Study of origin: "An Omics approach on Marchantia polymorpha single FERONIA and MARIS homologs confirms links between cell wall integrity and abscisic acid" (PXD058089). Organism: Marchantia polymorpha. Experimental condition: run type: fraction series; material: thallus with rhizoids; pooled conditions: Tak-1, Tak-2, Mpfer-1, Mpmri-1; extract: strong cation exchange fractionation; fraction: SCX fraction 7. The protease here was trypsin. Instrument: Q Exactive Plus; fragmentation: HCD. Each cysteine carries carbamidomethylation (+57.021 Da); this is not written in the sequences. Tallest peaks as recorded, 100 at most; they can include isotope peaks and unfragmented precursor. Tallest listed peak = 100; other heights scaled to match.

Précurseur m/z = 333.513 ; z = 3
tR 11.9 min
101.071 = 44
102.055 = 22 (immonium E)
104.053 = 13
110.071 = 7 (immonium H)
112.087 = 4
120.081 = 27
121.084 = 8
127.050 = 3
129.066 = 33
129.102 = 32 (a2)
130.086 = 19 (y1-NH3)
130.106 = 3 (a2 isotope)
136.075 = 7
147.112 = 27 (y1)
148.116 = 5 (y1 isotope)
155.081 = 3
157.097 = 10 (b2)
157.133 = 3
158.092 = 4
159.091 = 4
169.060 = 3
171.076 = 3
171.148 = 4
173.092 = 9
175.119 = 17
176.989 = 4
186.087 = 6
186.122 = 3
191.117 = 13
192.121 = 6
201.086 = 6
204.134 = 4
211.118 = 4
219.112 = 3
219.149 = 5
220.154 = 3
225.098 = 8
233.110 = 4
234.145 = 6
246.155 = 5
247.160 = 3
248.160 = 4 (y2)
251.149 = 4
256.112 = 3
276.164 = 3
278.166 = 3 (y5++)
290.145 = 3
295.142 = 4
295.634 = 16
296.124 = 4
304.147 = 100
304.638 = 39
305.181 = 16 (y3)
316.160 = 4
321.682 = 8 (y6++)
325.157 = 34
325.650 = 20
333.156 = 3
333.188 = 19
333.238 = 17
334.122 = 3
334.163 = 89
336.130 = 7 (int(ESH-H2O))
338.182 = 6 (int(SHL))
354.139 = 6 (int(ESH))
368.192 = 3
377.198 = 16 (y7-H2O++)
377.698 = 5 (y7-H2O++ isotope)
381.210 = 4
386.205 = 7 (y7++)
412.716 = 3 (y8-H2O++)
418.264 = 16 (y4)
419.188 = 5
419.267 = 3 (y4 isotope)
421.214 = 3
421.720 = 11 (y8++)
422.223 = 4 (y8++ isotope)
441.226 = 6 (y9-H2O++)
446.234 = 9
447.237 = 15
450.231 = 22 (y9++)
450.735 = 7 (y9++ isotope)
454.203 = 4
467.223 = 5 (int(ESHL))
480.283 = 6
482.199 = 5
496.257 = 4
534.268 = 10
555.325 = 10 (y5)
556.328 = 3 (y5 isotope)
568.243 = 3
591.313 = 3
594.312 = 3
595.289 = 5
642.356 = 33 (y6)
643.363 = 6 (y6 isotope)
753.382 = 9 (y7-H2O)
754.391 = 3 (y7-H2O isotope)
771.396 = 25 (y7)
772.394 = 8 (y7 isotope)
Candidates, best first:
* VGAESHLGTK | 99%
Chemical formula: C42H71N13O15
Share of listed intensity explained: 34%
Source protein: Ferredoxin--nitrite reductase, chloroplastic (Mp_3g24720, A0AAF6B4F9)
Protein positions: 581-590
Organism: Marchantia polymorpha
Order not shown by the fragments: none